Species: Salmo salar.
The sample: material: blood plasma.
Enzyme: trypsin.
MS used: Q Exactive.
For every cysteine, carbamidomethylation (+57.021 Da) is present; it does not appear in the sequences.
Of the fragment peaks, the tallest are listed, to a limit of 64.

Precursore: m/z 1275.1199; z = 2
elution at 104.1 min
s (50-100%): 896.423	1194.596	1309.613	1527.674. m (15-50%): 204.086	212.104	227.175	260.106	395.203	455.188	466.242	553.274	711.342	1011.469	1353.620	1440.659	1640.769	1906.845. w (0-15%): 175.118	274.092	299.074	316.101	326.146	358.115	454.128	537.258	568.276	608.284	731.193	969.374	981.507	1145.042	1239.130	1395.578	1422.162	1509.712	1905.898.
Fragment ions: y(1) +R at 175.118, y(3) +GY at 395.203, y(4) +A at 466.242, y(5) +S at 553.274, y(7) +SA at 711.342, y(9) +GQ at 896.423, y(12) +GQL at 1194.596, y(13) +N(deam) at 1309.613, y(14) +M at 1440.659, y(15) +S at 1527.674, y(16) +L at 1640.769, b(2) +LL at 227.175, int PN at 212.104, int PNN at 326.146, int PNNE at 455.188, int PNNEL at 568.276
Call: LLLDPNNELSMN(deam)GQLGQSASAGYR (0.99)
Modified residues: deamidation on N12
Precursor error: +1.0 ppm
Bond coverage: 12 of 23
Source protein: Inter-alpha-trypsin inhibitor heavy chain H3 isoform X1 (LOC106565161, A0A1S3L906)
Location: 729-752
Observed mass: 2548.225 Da